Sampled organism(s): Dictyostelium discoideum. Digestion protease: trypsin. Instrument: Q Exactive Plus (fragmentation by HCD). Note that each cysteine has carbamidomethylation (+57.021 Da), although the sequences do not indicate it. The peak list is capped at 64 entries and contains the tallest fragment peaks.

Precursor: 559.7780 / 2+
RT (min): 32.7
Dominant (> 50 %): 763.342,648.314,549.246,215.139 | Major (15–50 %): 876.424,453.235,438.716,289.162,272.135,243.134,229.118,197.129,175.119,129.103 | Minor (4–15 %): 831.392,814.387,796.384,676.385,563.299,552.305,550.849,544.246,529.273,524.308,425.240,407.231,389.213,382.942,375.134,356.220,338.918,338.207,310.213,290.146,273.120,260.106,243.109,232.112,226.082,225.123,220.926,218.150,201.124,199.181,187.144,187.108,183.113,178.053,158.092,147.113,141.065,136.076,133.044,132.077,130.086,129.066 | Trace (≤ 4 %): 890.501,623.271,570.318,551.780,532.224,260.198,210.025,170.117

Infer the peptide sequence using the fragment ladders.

Given a precursor m/z of 559.7780 and a charge of 2+, the neutral mass equals 1117.541 Da.

The y ladder begins at 19.018 (water plus a proton) and is read from the C-terminus:
y1 175.119: +156.101 = R
y2 290.146: +115.027 = D
y3 389.213: +99.067 = V
y4 549.246: +160.033 = C(+57.02)
y5 648.314: +99.068 = V
y6 763.342: +115.028 = D
y7 876.424: +113.082 = L/I
Last y -> MH+ (whole peptide): 242.12 = possibly E + L/I, or K + N (order not shown)

b ladder from the N-terminus, baseline proton = 1.007:
b2 243.134: +242.127 = possibly E + L/I, or K + N (order not shown)
b3 356.220: +113.086 = L/I
b5 570.318: +214.098 = possibly D + V (order not shown)

Partial sequence: [gap 242.127]LDVCVDR. Mass does not tell L from I, so L stands for either.

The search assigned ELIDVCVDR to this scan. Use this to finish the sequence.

The gap of 242.127 is EL, calculated 242.127.
The whole peptide comes to 1117.544 Da, against 1117.541 measured.

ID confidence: 0.99
Explained peaks: y1 at 175.119, y2 at 290.146, y3 at 389.213, y4 at 549.246, y5 at 648.314, y6 at 763.342, y7 at 876.424, y7++ at 438.716, b2 at 243.134, b3 at 356.220, b5 at 570.318, y1-NH3 at 158.092, y2-H2O at 272.135, y2-NH3 at 273.120, y4-NH3 at 532.224, b2-H2O at 225.123, b3-H2O at 338.207, b4-H2O at 453.235, b5-H2O at 552.305, a2 at 215.139, internal ID-CO at 201.124, internal ID at 229.118, internal VC-CO at 232.112, internal VC at 260.106, internal DVC at 375.134, imm C(cam) at 133.044